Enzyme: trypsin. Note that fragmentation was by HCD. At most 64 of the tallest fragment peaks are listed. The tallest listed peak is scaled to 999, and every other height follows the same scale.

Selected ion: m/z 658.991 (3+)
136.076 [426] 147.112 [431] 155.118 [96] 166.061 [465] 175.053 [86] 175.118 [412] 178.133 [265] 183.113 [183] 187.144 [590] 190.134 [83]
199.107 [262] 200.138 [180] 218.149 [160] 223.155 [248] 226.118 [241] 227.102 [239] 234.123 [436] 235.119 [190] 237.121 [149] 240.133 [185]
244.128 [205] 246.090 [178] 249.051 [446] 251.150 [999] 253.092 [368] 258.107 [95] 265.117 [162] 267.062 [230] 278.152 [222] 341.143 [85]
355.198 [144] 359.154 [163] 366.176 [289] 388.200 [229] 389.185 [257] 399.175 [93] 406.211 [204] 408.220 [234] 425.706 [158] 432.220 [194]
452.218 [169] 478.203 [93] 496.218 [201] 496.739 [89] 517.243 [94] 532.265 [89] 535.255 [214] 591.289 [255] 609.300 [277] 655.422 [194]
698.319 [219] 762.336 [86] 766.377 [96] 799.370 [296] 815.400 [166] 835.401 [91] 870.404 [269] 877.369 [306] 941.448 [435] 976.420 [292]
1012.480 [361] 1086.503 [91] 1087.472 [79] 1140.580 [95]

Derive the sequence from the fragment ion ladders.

Precursor record: m/z 658.991 | charge 3+ | neutral mass 1973.951 Da.

y ions: C-terminus first, starting mass water plus a proton (19.018):
y1 147.112: +128.094 = K
y2 278.152: +131.040 = M
y3 406.211: +128.059 = Q
y4 535.255: +129.044 = E
y5 698.319: +163.064 = Y
y6 799.370: +101.051 = T
y7 870.404: +71.034 = A
y8 941.448: +71.044 = A
y9 1012.480: +71.032 = A
y10 1140.580: +128.100 = K
From the end of the y ladder to the whole peptide (MH+): 834.38 = an unassigned stretch

b series, N-terminal end first, starting from the mass of a proton (1.007):
b2 251.150: +250.143 = possibly H + L/I (order not shown)
b3 366.176: +115.026 = D
b5 609.300: +243.124 = possibly D + K, or R + S (order not shown)
b7 835.401: +226.101 = possibly E + P (order not shown)

These singly charged ions give only part of the sequence: <gap 250.143>D<gap 243.124><gap 226.101>KAAATYEQMK.

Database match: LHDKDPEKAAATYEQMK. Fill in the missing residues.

250.143 Da is LH, whose residues add up to 250.143.
243.124 Da is KD, whose residues add up to 243.122.
226.101 Da is PE, whose residues add up to 226.095.
Total: 1973.952 Da calculated, 1973.951 Da from the precursor.

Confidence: high, 99%
Peak identities: imm Y (136.076) | y1 (147.112) | a2 (223.155) | int(AAT-18) (226.118) | int(AAT) (244.128) | b2 (251.150) | y2 (278.152) | y5-17^2 (341.143) | int(PEK) (355.198) | int(DKD) (359.154) | b3 (366.176) | y3-18 (388.200) | y3-17 (389.185) | y3 (406.211) | int(HDKD) (496.218) | y4-18 (517.243) | y4 (535.255) | b5-18 (591.289) | b5 (609.300) | y5 (698.319) | y6 (799.370) | b7 (835.401) | y7 (870.404) | y8 (941.448) | y9 (1012.480) | y10 (1140.580)